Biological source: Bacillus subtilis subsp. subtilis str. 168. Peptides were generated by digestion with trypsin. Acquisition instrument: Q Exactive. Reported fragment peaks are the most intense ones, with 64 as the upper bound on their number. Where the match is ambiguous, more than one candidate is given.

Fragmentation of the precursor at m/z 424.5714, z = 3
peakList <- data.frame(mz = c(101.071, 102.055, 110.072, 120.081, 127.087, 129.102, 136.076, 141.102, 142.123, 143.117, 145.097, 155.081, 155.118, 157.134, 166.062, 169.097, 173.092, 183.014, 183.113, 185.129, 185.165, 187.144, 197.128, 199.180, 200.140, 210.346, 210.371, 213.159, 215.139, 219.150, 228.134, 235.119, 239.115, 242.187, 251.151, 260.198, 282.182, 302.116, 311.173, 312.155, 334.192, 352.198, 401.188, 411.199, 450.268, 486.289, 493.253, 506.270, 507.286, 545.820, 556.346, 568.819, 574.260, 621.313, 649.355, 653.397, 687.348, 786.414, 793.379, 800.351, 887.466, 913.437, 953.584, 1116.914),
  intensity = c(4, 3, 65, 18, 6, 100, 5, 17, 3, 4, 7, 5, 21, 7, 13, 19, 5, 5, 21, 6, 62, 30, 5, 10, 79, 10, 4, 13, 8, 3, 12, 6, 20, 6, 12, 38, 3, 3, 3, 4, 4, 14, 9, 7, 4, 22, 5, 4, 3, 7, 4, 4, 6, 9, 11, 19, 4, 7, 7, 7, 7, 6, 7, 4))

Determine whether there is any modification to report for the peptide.
Nope.

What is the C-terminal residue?
It is lysine (K).

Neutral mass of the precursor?
1270.692 Da, where the mass equals 3 times (m/z − 1.00728).

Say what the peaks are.
y2 +LK = 260.198 | y5 +YPE = 649.355 | y7 +TH = 887.466 | b2 +VL = 213.159 | b5 +ATT = 486.289 | b7 +HY = 786.414 | y1-H2O = 129.102 | y2-H2O = 242.187 | a2 = 185.165 | internal ATTH = 411.199 | immonium E = 102.055 | immonium H = 110.072 | immonium Y = 136.076

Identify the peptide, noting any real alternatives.
VLATTHYPELK
Match probability: 0.99

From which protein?
Putative endonuclease MutS2 (mutSB, P94545), residues 444 to 454.

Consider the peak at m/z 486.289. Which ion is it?
At m/z 486.289 the ion is b5, which denotes the first 5 residues (VLATT), charge 1+.

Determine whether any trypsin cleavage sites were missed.
No missed cleavages.